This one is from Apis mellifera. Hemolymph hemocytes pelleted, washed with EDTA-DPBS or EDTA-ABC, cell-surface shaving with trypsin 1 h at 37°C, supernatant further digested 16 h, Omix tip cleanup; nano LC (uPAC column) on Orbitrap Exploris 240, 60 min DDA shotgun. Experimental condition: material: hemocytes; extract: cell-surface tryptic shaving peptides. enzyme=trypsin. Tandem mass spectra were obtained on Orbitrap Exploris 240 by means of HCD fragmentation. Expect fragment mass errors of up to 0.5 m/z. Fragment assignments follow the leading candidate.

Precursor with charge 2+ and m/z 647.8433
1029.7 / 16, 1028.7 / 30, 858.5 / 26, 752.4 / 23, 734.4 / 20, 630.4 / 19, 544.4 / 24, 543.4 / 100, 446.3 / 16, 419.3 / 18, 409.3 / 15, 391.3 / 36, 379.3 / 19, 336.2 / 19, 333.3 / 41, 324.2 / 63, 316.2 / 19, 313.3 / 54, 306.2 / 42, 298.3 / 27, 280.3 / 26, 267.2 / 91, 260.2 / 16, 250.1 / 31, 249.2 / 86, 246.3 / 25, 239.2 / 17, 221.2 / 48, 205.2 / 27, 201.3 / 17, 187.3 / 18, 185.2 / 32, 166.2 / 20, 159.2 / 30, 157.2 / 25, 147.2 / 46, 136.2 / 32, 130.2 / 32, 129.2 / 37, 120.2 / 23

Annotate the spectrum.
543.4 y5; 267.2 b2; 249.2 b2-H2O; 324.2 b3; 147.2 y1; 306.2 b3-H2O; 333.3 y3; 129.2 y1-H2O; 1028.7 y9; 159.2 immonium W; 858.5 y7; 246.3 y2; 544.4 y5 iso1; 752.4 b6; 734.4 b6-H2O; 316.2 y3-NH3; 419.3 b4-H2O; 239.2 a2; 1029.7 y9 iso1; 446.3 y4; 409.3 a4

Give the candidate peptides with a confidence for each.
EHGIWEPLSVK (confident, 99%)

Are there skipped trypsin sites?
None present.

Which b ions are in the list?
b2, b3 and b6.

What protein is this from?
T-complex protein 1 subunit gamma (409296, A0A7M7R5A6), residues 494 to 504.

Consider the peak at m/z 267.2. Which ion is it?
The signal at m/z 267.2 is annotated b2: the first 2 residues (EH), charge 1+.